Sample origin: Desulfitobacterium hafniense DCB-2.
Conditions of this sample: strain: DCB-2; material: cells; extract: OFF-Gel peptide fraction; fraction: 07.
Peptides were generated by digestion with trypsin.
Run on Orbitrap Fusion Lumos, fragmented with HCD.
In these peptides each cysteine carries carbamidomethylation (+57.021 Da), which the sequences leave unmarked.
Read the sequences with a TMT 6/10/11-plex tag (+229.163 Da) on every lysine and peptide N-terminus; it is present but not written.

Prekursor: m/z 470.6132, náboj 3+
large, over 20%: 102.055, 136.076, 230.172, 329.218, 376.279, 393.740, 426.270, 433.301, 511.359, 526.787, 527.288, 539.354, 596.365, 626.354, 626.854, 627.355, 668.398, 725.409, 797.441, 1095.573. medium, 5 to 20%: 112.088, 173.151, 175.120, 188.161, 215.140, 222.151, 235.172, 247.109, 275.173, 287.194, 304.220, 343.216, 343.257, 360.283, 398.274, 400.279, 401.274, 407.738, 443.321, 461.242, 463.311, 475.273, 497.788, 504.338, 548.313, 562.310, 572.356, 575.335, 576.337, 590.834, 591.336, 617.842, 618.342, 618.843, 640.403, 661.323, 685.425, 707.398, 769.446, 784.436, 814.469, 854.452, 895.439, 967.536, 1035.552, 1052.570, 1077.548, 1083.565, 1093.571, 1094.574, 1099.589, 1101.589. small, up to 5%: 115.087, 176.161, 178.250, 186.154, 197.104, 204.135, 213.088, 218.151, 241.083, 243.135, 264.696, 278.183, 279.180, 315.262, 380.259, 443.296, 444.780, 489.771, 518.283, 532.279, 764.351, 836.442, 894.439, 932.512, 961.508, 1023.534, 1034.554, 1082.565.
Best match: GRLEEYGK
Chance of being right: 0.99
Modified residues: only the fixed ones
Elemental formula: C57[13C]8H106N14[15N]2O18
Calculated mass: 1408.8080 Da
Share of listed intensity explained: 44%
Bonds covered: 7 of 7
Species: Desulfitobacterium hafniense
Measured neutral mass: 1408.818 Da
Order not fixed by the main ion series: none
Identified fragments: 376.279 y1; 433.301 y2; 596.365 y3; 725.409 y4; 854.452 y5; 967.536 y6; 287.194 b1; 443.296 b2; 222.151 b2 2+; 685.425 b4; 343.216 b4 2+; 814.469 b5; 407.738 b5 2+; 1034.554 b7; 707.398 y4-H2O; 836.442 y5-H2O; 426.270 b2-NH3; 539.354 b3-NH3; 668.398 b4-NH3; 797.441 b5-NH3; 102.055 immonium E; 112.088 immonium R-NH3; 136.076 immonium Y; 230.172 cleaved tag; 1035.552 b7 iso1